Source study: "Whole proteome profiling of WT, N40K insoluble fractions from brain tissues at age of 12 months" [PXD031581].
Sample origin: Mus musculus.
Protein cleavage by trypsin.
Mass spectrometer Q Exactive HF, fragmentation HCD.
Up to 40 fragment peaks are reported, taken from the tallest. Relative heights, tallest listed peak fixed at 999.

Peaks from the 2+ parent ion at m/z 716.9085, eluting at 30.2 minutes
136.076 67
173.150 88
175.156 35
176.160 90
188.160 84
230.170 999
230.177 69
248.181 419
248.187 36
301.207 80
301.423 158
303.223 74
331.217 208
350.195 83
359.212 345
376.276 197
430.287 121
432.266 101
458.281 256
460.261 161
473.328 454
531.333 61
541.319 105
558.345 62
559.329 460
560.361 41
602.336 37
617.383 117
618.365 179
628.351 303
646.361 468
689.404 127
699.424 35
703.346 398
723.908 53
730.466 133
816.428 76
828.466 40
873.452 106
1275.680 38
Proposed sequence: [TMT6plex]-TEAGDLGSPK[TMT6plex] (confidence 0.99)
PTMs: a TMT 6/10/11-plex tag on the N-terminus and a TMT 6/10/11-plex tag on K10
Elemental formula: C56[13C]8H107N13[15N]2O21
Monoisotopic mass: 1431.7975 Da
Intensity explained: 45%
Cleavages seen: 7 of 9
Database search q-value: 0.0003
Source protein: KICSTOR complex protein SZT2 (Szt2, A2A9C3)
Species: Mus musculus
Order taken from the database: A3-D5
Peak labels:
136.076 67 n/a
173.150 88 n/a
175.156 35 n/a
176.160 90 n/a
188.160 84 n/a
230.170 999 tag ion
230.177 69 n/a
248.181 419 n/a
248.187 36 n/a
301.207 80 n/a
301.423 158 n/a
303.223 74 a1
331.217 208 b1
350.195 83 n/a
359.212 345 n/a
376.276 197 y1
430.287 121 n/a
432.266 101 a2
458.281 256 n/a
460.261 161 b2
473.328 454 y2
531.333 61 n/a
541.319 105 n/a
558.345 62 n/a
559.329 460 n/a
560.361 41 y3
602.336 37 n/a
617.383 117 y4
618.365 179 n/a
628.351 303 n/a
646.361 468 n/a
689.404 127 n/a
699.424 35 n/a
703.346 398 b5
723.908 53 n/a
730.466 133 y5
816.428 76 b6
828.466 40 y6-NH3
873.452 106 b7
1275.680 38 n/a